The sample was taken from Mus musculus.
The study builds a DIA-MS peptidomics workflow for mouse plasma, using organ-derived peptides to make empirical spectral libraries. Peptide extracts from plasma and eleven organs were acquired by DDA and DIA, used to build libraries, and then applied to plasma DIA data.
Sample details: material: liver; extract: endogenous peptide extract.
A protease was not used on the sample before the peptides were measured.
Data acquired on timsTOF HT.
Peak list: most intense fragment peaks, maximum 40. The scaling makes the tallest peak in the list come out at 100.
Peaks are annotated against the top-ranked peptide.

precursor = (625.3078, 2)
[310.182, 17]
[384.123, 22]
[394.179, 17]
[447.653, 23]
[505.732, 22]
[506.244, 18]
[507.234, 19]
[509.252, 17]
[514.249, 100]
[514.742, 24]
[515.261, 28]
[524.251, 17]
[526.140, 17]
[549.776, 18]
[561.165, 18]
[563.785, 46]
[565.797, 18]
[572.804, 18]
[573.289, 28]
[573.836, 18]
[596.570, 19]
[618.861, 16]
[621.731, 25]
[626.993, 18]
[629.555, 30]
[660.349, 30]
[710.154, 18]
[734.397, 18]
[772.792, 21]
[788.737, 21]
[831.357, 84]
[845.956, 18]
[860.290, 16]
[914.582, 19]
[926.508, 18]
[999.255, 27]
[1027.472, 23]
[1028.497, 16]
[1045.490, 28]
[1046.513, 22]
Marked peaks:
mz,ion
831.357,b8
1045.490,b10
1027.472,b10-H2O
514.249,b10-H2O²⁺
514.742,b10-NH3²⁺
563.785,b11-H2O²⁺
Putative peptide: QRGGTESDLTVS (0.60)
Precursor neutral mass: 1248.601 Da